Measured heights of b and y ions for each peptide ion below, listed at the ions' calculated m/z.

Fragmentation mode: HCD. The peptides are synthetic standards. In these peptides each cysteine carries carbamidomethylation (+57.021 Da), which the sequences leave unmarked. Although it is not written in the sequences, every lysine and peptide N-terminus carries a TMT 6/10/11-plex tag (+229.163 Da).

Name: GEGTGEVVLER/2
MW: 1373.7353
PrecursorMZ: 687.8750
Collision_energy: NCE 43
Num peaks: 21
175.1190 86 y1
287.1917 13 b1
304.1616 7 y2
401.2269 1 y7(2+)
416.2343 17 b2
417.2456 11 y3
473.2557 7 b3
516.3140 7 y4
574.3034 12 b4
615.3824 20 y5
631.3249 22 b5
744.4250 2 y6
760.3675 100 b6
801.4465 7 y7
859.4359 55 b7
902.4942 2 y8
958.5043 21 b8
959.5156 22 y9
1071.5884 4 b9
1088.5582 3 y10
1200.6310 10 b10

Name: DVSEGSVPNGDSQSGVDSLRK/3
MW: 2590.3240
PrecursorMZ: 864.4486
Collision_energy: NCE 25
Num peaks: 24
345.1971 13 b1
366.7501 72 y4(2+)
376.2757 8 y1
444.2656 10 b2
502.3085 3 y7(2+)
531.2976 5 b3
545.8245 3 y8(2+)
653.3698 100 y10(2+)
660.3402 15 b4
717.3616 3 b5
732.4929 3 y4
739.3940 3 y12(2+)
804.3937 13 b6
844.9419 72 y14(2+)
894.4761 8 y15(2+)
903.4621 49 b7
937.9921 5 y16(2+)
966.5028 23 y17(2+)
1003.6097 3 y7
1031.0242 8 y18(2+)
1074.5402 18 y19(2+)
1108.5350 5 b20(2+)
1286.6062 38 b11
1859.8457 8 b17

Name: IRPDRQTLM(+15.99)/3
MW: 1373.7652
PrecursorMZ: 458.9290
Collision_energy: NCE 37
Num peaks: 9
166.0532 70 y1
250.1813 47 b2(2+)
343.2543 28 b1
356.2212 100 b4(2+)
434.2717 55 b5(2+)
548.8249 26 b7(2+)
605.3669 26 b8(2+)
664.3447 6 y5
711.4351 13 b4

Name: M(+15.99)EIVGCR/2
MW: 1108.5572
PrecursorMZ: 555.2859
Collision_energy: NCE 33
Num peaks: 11
175.1190 100 y1
377.2056 17 b1
392.1711 16 y3
491.2395 25 y4
506.2482 28 b2
604.3235 49 y5
619.3323 41 b3
718.4007 40 b4
733.3661 39 y6
775.4221 22 b5
935.4528 18 b6

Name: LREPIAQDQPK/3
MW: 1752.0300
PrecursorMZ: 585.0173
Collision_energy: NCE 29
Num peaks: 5
473.3285 38 y2
519.3189 8 b7(2+)
576.8323 100 b8(2+)
601.3871 23 y3
640.8616 38 b9(2+)

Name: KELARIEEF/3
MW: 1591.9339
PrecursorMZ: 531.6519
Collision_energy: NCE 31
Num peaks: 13
166.0863 100 y1
294.2177 30 b1(2+)
295.1288 6 y2
358.7390 97 b2(2+)
415.2810 55 b3(2+)
450.7996 33 b4(2+)
528.8502 15 b5(2+)
585.3922 6 b6(2+)
649.9135 21 b7(2+)
714.4348 39 b8(2+)
764.3937 21 y6
877.4778 52 y7
1006.5204 30 y8

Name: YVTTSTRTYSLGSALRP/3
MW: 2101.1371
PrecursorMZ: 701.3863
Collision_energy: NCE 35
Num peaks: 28
116.0706 38 y1
272.1717 11 y2
393.2336 51 b1
456.2929 7 y4
492.3019 30 b2
519.7927 49 b7(2+)
543.3250 11 y5
570.3165 7 b8(2+)
593.3496 19 b3
600.3464 66 y6
610.8409 8 y11(2+)
651.8482 11 b9(2+)
694.3973 30 b4
704.8808 10 y13(2+)
713.4304 38 y7
751.9062 14 b11(2+)
755.4046 14 y14(2+)
780.4170 32 b12(2+)
781.4293 26 b5
800.4625 63 y8
805.9285 30 y15(2+)
823.9330 56 b13(2+)
855.4626 53 y16(2+)
859.4515 100 b14(2+)
882.4770 11 b6
915.9936 42 b15(2+)
963.5258 38 y9
1064.5735 45 y10

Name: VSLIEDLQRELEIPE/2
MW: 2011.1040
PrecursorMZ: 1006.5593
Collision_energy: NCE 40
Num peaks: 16
245.1132 50 y2
329.2386 46 b1
416.2707 27 b2
529.3547 41 b3
642.4388 23 b4
706.9009 15 b10(2+)
763.4430 14 b11(2+)
771.4814 15 b5
827.9643 100 b12(2+)
884.5063 25 b13(2+)
886.5083 55 b6
999.5924 21 b7
1126.6102 42 y9
1483.7639 11 y12
1654.9213 11 b12
1683.8800 9 y14

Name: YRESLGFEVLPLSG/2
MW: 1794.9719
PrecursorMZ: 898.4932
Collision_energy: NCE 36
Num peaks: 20
163.0713 2 y2
276.1554 4 y3
373.2082 20 y4
393.2336 1 b1
486.2922 3 y5
541.7952 6 b7(2+)
549.3347 1 b2
606.3165 100 b8(2+)
655.8508 54 b9(2+)
678.3773 1 b3
712.3928 27 b10(2+)
760.9192 4 b11(2+)
817.4612 3 b12(2+)
861.4716 2 y8
918.4931 3 y9
935.5148 2 b6
1082.5833 2 b7
1211.6259 31 b8
1310.6942 16 b9
1423.7783 13 b10

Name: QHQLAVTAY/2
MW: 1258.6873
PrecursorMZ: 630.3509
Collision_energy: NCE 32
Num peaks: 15
182.0812 8 y1
253.1183 6 y2
354.1660 2 y3
358.2288 3 b1
368.7188 63 b4(2+)
404.2374 100 b5(2+)
453.7716 14 b6(2+)
495.2877 68 b2
504.2954 5 b7(2+)
539.8140 4 b8(2+)
623.3463 15 b3
736.4304 15 b4
807.4675 26 b5
906.5359 15 b6
1007.5836 1 b7

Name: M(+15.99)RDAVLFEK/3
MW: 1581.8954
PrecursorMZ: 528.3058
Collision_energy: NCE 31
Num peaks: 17
267.1570 5 b2(2+)
324.6705 29 b3(2+)
326.6970 9 y3(2+)
360.1890 6 b4(2+)
376.2757 36 y1
409.7232 10 b5(2+)
466.2653 23 b6(2+)
505.3183 67 y2
539.7995 14 b7(2+)
603.8558 24 y8(2+)
604.3207 13 b8(2+)
652.3867 100 y3
765.4708 36 y4
818.4392 9 b5
864.5392 12 y5
935.5764 43 y6
1050.6033 6 y7

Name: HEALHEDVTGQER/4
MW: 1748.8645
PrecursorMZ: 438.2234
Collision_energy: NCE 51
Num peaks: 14
175.1190 43 y1
184.1182 11 b1(2+)
248.6395 16 b2(2+)
284.1581 18 b3(2+)
304.1616 12 y2
367.2291 57 b1
409.2296 3 b5(2+)
432.2201 5 y3
489.2416 26 y4
496.2717 81 b2
531.2643 1 b7(2+)
567.3088 100 b3
590.2892 8 y5
680.3929 44 b4

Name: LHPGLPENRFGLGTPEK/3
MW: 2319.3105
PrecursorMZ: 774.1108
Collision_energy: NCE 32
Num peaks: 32
301.6892 5 y3(2+)
317.6974 6 b4(2+)
343.2543 100 b1
374.2394 3 b5(2+)
376.2757 41 y1
480.3132 71 b2
505.3183 6 y2
577.3660 2 b3
602.3711 50 y3
617.3613 4 y9(2+)
622.3591 5 b9(2+)
634.3874 9 b4
674.3828 21 y10(2+)
703.4188 6 y4
724.4040 4 b11(2+)
747.4715 16 b5
760.4402 21 y5
787.4304 23 y12(2+)
843.9725 4 y13(2+)
872.4832 10 y14(2+)
873.5243 6 y6
921.0096 85 y15(2+)
930.5458 11 y7
973.0283 2 b16(2+)
973.5668 7 b7
989.5390 9 y16(2+)
1077.6141 11 y8
1087.6097 2 b8
1347.7582 3 y10
1573.8535 9 y12
1743.9591 3 y14
1841.0118 9 y15